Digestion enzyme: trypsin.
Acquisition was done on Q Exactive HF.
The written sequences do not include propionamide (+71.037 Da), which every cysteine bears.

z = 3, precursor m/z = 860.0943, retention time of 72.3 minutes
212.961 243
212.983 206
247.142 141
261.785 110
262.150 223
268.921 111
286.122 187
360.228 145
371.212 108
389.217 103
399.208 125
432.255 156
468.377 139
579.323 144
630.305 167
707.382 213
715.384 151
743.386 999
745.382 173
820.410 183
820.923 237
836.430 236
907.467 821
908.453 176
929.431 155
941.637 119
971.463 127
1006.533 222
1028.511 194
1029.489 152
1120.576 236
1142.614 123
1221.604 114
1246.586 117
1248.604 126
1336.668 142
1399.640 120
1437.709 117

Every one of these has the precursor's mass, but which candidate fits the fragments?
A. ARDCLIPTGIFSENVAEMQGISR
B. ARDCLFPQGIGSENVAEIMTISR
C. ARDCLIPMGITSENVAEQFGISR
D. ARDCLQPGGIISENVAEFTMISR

Candidate C. How many b and y ions does each candidate match? 5 for A, 2 for B, 14 for C and 2 for D.

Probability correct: 0.99
Interpreted peaks:
- y2, 262.150
- internal PMG, 286.122
- internal IPMG, 399.208
- y4, 432.255
- y5, 579.323
- b5, 630.305
- y6, 707.382
- b6, 743.386
- y7, 836.430
- y8, 907.467
- b8, 971.463
- y9, 1006.533
- b9, 1028.511
- y10, 1120.576
- y12, 1336.668
- y13, 1437.709